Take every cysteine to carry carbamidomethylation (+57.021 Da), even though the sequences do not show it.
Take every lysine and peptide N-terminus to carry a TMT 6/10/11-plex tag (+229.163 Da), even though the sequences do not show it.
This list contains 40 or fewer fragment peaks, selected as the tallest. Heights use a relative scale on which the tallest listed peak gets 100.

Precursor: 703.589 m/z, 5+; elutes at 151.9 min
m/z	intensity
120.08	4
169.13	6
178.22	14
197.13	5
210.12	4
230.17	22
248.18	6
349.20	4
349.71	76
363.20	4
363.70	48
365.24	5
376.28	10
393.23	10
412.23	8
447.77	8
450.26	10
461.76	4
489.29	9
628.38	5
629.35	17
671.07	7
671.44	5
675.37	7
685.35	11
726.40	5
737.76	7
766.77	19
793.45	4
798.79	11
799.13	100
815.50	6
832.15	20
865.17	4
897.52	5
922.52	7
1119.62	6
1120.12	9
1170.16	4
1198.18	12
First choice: TSAAS[Phospho]PPVVPSAEQPRPIVEEELSKK
P(correct): 0.90
Elemental formula: C144[13C]12H261N35[15N]3O50P
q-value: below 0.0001
Organism: Mus musculus
Peaks accounted for:
- 169.13: int. PV-CO
- 197.13: int. PV
- 230.17: tag ion
- 376.28: y1+
- 489.29: b3+
- 628.38: y12+++
- 629.35: b5-H3PO4+
- 671.07: y13+++
- 726.40: b6-H3PO4+
- 737.76: y15+++
- 766.77: y16+++
- 799.13: y17+++
- 815.50: y10++
- 832.15: y18+++
- 865.17: y19+++
- 897.52: y20+++
- 922.52: b8-H3PO4+
- 1198.18: y17++

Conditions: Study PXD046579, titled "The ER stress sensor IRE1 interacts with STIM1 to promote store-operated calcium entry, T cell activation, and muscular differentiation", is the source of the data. organism=Mus musculus. The protease here was trypsin. Data were collected with HCD fragmentation on Orbitrap Fusion Lumos.